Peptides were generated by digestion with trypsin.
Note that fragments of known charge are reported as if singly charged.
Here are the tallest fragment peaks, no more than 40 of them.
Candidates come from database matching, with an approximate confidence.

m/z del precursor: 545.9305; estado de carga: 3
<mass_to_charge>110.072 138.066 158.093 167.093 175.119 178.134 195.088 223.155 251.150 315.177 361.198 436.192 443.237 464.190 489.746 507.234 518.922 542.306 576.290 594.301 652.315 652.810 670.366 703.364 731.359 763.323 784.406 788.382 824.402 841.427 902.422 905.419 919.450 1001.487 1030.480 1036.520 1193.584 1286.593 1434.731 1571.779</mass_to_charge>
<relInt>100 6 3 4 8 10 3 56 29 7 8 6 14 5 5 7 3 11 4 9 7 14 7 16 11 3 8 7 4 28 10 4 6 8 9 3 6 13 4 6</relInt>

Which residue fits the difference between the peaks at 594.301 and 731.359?
Measured gap 137.058 versus residue mass 137.059: a match to histidine (H).

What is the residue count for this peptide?
Peptide length = 15 residues.

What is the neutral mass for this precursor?
1634.770 Da, i.e. (m/z − 1.00728) × 3.

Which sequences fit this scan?
HIQGTGHGNQVQGM[Oxidation]R, 99%

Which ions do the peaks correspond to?
imm. H (110.072), y(1)-NH3 (158.093), internal GH-CO (167.093), y(1) (175.119), internal GH (195.088), a(2) (223.155), b(2) (251.150), y(3)-CH4SO (315.177), b(3)-H2O (361.198), y(4)-CH4SO (443.237), y(4) (507.234), y(5)-CH4SO (542.306), b(6)-H2O (576.290), b(6) (594.301), y(6)-CH4SO (670.366), a(7) (703.364), b(7) (731.359), y(7)-CH4SO (784.406), b(8) (788.382), y(8)-CH4SO (841.427), b(9) (902.422), y(8) (905.419), b(10) (1030.480), y(12)-CH4SO (1193.584)

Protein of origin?
Actin-interacting protein 1 (LOC118277804, A0A9R0EYT5, Spodoptera frugiperda), residues 355 to 369 (other genes whose proteins hold it: 1).

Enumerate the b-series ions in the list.
b2, b6, b7, b8, b9 and b10.